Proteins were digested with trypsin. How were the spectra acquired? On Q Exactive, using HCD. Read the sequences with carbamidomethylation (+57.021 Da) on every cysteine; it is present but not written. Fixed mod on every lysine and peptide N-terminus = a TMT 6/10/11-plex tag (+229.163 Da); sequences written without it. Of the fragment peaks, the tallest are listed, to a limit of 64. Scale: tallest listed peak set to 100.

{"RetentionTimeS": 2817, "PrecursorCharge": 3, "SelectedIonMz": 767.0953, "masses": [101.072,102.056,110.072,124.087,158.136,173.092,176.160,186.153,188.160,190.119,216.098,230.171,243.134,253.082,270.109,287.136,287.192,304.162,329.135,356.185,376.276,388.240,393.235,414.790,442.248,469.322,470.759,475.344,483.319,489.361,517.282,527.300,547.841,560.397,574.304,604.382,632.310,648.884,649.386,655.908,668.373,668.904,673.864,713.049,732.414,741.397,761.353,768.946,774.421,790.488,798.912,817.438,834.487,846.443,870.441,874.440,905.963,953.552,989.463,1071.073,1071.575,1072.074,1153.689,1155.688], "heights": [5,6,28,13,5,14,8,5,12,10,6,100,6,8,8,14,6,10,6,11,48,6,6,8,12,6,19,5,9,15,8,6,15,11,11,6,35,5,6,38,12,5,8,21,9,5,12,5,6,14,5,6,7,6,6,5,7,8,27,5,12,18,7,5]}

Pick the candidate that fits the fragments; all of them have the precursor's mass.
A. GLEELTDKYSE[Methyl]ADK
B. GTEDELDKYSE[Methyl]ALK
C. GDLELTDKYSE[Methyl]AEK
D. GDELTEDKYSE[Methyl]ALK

Option B, GTEDELDKYSE[Methyl]ALK. b and y ions matched to peaks: 2 for A, 18 for B, 2 for C and 13 for D.

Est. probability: 90%
Peak annotations: 102.06 [immonium E] | 230.17 [tag ion] | 287.19 [b1] | 376.28 [y1] | 388.24 [b2] | 489.36 [y2] | 517.28 [b3] | 560.40 [y3] | 632.31 [b4] | 655.91 [y7++] | 673.86 [b8++] | 761.35 [b5] | 790.49 [y5] | 798.91 [b10++] | 834.49 [y10++] | 846.44 [a6] | 870.44 [b11++] | 874.44 [b6] | 905.96 [b12++] | 953.55 [y6] | 989.46 [b7]